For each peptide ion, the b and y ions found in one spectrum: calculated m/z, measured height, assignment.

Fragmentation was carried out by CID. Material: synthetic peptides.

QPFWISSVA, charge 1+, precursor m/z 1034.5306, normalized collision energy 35
-----
373.187 (14) "b3"
559.266 (101) "b4"
662.351 (43) "y6"
672.350 (174) "b5"
759.382 (116) "b6"
809.419 (58) "y7"
846.414 (188) "b7"
906.472 (29) "y8"
945.483 (1000) "b8"
-----

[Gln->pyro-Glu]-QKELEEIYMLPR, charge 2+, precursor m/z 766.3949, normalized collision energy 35
-----
240.134 (50) "b2"
272.172 (200) "y2"
369.177 (100) "b3"
370.677 (20) "b6^2"
385.256 (250) "y3"
482.261 (130) "b4"
516.296 (320) "y4"
611.304 (140) "b5"
679.360 (1000) "y5"
740.346 (100) "b6"
792.444 (430) "y6"
853.430 (250) "b7"
921.486 (600) "y7"
1016.494 (130) "b8"
1050.529 (380) "y8"
1147.534 (150) "b9"
1163.613 (140) "y9"
1260.618 (170) "b10"
1292.656 (80) "y10"
-----

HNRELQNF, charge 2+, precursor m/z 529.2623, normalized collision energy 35
-----
166.086 (30) "y1"
252.109 (40) "b2"
280.129 (70) "y2"
389.701 (280) "b6^2"
408.210 (50) "b3"
446.723 (1000) "b7^2"
521.272 (160) "y4"
537.253 (30) "b4"
650.314 (110) "y5"
778.395 (200) "b6"
806.416 (80) "y6"
892.438 (40) "b7"
920.458 (150) "y7"
-----

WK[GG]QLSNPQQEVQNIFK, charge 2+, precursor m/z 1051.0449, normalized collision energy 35
-----
407.265 (30) "y3"
429.224 (110) "b2"
521.308 (80) "y4"
557.283 (120) "b3"
567.301 (10) "y9^2"
615.828 (10) "y10^2"
649.367 (120) "y5"
670.367 (110) "b4"
726.865 (20) "b11^2"
748.435 (130) "y6"
757.399 (130) "b5"
772.907 (10) "y13^2"
790.894 (20) "b12^2"
836.936 (80) "y14^2"
847.916 (20) "b13^2"
871.442 (320) "b6"
877.478 (150) "y7"
904.458 (80) "b14^2"
958.005 (30) "y15^2"
968.495 (30) "b7"
977.992 (70) "b15^2"
1005.536 (90) "y8"
1096.553 (50) "b8"
1133.595 (30) "y9"
1224.612 (70) "b9"
1230.648 (1000) "y10"
1344.691 (320) "y11"
1353.655 (60) "b10"
1431.723 (310) "y12"
1452.723 (110) "b11"
1544.807 (170) "y13"
1580.782 (70) "b12"
1672.865 (180) "y14"
1694.824 (20) "b13"
1807.909 (60) "b14"
-----

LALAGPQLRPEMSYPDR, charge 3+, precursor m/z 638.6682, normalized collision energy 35
-----
185.128 (20) "b2"
298.213 (60) "b3"
369.250 (70) "b4"
426.271 (40) "b5"
460.787 (30) "b9^2"
497.719 (30) "y8^2"
575.769 (60) "y9^2"
632.311 (20) "y10^2"
744.867 (460) "y12^2"
764.466 (30) "b8"
773.378 (1000) "y13^2"
808.896 (690) "y14^2"
865.438 (480) "y15^2"
900.957 (90) "y16^2"
994.430 (30) "y8"
-----

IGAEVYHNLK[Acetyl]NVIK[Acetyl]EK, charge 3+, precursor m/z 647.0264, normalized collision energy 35
-----
242.150 (40) "b3"
276.155 (30) "y2"
371.193 (60) "b4"
386.732 (20) "y6^2"
442.717 (40) "b8^2"
446.261 (200) "y3"
470.261 (60) "b5"
471.785 (80) "y7^2"
499.259 (60) "b9^2"
528.327 (270) "y8^2"
559.345 (810) "y4"
584.311 (310) "b10^2"
585.348 (500) "y9^2"
633.324 (170) "b6"
641.333 (30) "b11^2"
653.878 (10) "y10^2"
658.413 (150) "y5"
690.867 (820) "b12^2"
735.409 (220) "y11^2"
747.409 (50) "b13^2"
770.383 (20) "b7"
772.456 (720) "y6"
784.943 (380) "y12^2"
832.462 (80) "b14^2"
849.465 (310) "y13^2"
884.426 (290) "b8"
884.983 (440) "y14^2"
896.983 (110) "b15^2"
913.494 (1000) "y15^2"
942.562 (70) "y7"
997.510 (90) "b9"
1055.646 (50) "y8"
1167.616 (30) "b10"
1169.689 (20) "y9"
-----

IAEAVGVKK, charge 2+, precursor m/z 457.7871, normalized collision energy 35
-----
147.113 (70) "y1"
185.128 (370) "b2"
275.208 (90) "y2"
301.205 (20) "y6^2"
314.171 (120) "b3"
365.727 (210) "y7^2"
374.276 (40) "y3"
384.734 (20) "b8^2"
385.208 (140) "b4"
401.245 (570) "y8^2"
431.298 (470) "y4"
484.277 (60) "b5"
530.366 (310) "y5"
541.298 (60) "b6"
601.403 (480) "y6"
640.366 (110) "b7"
730.446 (1000) "y7"
768.461 (30) "b8"
801.483 (380) "y8"
-----

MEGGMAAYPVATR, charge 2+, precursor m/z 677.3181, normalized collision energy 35
-----
261.090 (90) "b2"
276.167 (30) "y2"
318.112 (40) "b3"
347.204 (90) "y3"
353.698 (10) "y6^2"
375.133 (50) "b4"
389.216 (20) "y7^2"
446.272 (70) "y4"
490.255 (20) "y9^2"
506.174 (160) "b5"
543.325 (880) "y5"
547.277 (60) "y11^2"
577.211 (240) "b6"
611.798 (60) "y12^2"
648.248 (400) "b7"
706.388 (1000) "y6"
777.425 (840) "y7"
811.311 (390) "b8"
848.462 (770) "y8"
908.364 (20) "b9"
979.503 (110) "y9"
1007.432 (70) "b10"
1036.524 (70) "y10"
1078.470 (50) "b11"
1093.546 (350) "y11"
1179.517 (40) "b12"
1222.589 (10) "y12"
-----